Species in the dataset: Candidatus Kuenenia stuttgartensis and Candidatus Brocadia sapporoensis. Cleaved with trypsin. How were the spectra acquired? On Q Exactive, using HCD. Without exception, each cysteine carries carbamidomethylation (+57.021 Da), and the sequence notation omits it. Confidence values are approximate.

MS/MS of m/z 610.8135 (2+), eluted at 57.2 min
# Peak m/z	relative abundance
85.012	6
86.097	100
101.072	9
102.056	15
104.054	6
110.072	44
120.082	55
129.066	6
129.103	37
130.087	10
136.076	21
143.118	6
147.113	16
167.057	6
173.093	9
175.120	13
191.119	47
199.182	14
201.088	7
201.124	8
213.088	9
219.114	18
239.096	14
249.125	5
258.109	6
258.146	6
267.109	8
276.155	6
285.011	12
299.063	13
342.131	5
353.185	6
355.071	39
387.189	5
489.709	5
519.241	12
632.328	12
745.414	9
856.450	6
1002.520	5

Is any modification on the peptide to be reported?
No reportable modification.

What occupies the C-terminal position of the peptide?
K, that is, lysine.

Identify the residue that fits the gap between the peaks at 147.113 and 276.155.
Measured gap 129.042 versus residue mass 129.043: a match to glutamate (E).

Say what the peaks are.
{"86.097": "immonium L/I", "120.082": "immonium F", "191.119": "a2", "129.103": "y1-H2O", "219.114": "b2", "147.113": "y1", "102.056": "immonium E", "632.328": "y5", "519.241": "y4", "130.087": "y1-NH3", "101.072": "immonium Q", "745.414": "y6", "276.155": "y2", "258.146": "y2-H2O", "258.109": "int EQ", "856.450": "y7-NH3", "1002.520": "y8", "387.189": "y3-H2O"}

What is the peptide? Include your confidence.
#1 AFEQLLNEEK | 99%

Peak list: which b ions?
b2.

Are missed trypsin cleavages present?
There are none.

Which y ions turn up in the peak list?
y1, y2, y4, y5, y6 and y8.